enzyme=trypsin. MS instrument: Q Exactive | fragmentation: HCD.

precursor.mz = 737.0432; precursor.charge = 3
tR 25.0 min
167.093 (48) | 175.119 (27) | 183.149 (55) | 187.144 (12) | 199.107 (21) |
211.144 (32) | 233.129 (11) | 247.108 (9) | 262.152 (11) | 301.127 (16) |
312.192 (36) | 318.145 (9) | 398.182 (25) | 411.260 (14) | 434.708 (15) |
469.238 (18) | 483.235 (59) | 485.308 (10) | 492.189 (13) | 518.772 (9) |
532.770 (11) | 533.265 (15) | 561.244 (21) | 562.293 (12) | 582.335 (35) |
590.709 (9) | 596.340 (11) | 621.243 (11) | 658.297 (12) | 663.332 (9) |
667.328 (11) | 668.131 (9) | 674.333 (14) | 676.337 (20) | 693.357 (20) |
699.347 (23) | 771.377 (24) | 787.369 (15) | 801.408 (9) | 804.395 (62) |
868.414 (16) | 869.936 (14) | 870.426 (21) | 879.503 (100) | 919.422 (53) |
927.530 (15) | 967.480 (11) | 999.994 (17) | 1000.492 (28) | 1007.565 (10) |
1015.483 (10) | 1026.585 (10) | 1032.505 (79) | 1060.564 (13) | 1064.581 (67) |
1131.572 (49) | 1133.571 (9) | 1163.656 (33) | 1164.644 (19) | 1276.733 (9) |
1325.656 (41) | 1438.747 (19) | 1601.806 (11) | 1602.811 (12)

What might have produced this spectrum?
#1 IPPYHYIH[Carbamidomethyl]VLDQNSNVSR 90%

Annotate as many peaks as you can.
175.12 = y1, 183.15 = a2, 211.14 = b2, 262.15 = y2, 398.18 = PYH internal, 561.24 = PYHY internal, 562.29 = y5, 658.30 = PPYHY internal, 663.33 = y11^2, 674.33 = PYHYI internal, 676.34 = y6, 699.35 = y17^3, 771.38 = b6, 787.37 = y7-NH3, 801.41 = y13^2, 804.40 = y7, 868.41 = PYHYIH[Carbamidomethyl] internal, 869.94 = y14^2, 919.42 = y8, 999.99 = y16^2, 1000.49 = y16^2+i, 1015.48 = y9-NH3, 1032.51 = y9, 1131.57 = y10, 1325.66 = y11, 1438.75 = y12, 1601.81 = y13, 1602.81 = y13+i